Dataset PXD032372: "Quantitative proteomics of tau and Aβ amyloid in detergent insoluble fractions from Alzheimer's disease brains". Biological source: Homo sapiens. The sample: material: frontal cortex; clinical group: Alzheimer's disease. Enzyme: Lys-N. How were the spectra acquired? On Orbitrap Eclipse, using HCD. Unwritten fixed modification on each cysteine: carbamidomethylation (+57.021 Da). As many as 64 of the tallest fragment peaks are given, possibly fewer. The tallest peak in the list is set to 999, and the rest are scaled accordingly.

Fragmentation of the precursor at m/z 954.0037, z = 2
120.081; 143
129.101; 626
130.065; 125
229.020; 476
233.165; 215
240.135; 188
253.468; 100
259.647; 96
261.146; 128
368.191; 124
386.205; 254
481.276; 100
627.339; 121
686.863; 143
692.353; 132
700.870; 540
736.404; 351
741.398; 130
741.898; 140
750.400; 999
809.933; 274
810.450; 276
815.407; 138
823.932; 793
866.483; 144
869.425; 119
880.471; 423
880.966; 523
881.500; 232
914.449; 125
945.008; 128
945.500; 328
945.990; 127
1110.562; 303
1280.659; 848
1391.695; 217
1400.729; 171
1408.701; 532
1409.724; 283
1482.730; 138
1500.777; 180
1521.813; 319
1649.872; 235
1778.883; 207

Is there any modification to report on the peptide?
The answer is no.

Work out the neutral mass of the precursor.
Computed: 1905.993 Da. Method: (m/z − 1.00728) × 2.

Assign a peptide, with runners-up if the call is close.
1. KEQLQGLNDRFAVFIE: firm, 99%

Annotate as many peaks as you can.
immonium F 120.081; b2-H2O 240.135; y2 261.146; b3-H2O 368.191; b3 386.205; b4-H2O 481.276; b5 627.339; b12-NH3^2 692.353; b12^2 700.870; b13-H2O^2 741.398; b13-NH3^2 741.898; b13^2 750.400; b14-NH3^2 815.407; b14^2 823.932; b15^2 880.471; y15-H2O^2 880.966; y7 881.500; p-H2O^2 945.008; p-NH3^2 945.500; y9 1110.562; y11 1280.659; y12-NH3 1391.695; b12 1400.729; y12 1408.701; y13 1521.813; y14 1649.872; y15 1778.883